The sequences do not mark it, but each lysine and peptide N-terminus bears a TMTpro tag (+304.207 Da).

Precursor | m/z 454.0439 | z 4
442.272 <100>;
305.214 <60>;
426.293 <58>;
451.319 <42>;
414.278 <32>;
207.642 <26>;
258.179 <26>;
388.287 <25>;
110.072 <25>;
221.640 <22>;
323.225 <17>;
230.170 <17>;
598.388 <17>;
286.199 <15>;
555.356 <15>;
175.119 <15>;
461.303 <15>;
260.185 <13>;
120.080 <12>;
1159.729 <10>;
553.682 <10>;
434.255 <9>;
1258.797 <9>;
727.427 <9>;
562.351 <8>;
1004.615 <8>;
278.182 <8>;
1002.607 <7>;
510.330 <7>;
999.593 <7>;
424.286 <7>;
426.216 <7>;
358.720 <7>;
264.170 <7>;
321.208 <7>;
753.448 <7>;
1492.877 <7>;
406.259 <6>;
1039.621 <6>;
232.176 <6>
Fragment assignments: 110.072 = immonium H | 120.080 = immonium F | 221.640 = b1++ | 278.182 = b2++ | 305.214 = tag ion | 414.278 = a1+ | 442.272 = b1+ | 451.319 = y1+ | 555.356 = b2+ | 562.351 = internal KE | 598.388 = y2+ | 727.427 = y3+ | 1159.729 = y4+ | 1258.797 = y5+
Top hit: HIVKEFK
Certainty: secure
PTMs: only the fixed ones; Formula: C67[13C]21H144N14[15N]6O19; Error: +1.2 ppm; Explained intensity: 52%; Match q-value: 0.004; Taxon: Mus musculus

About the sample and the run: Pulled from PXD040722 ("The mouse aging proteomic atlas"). Derived from Mus musculus. Sample conditions: strain: C57BL/6J; genotype: wild type; mixed in run: ages 6, 15, 24 and 30 months. The peptides come from proteins digested with trypsin. The data come from Orbitrap Fusion Lumos.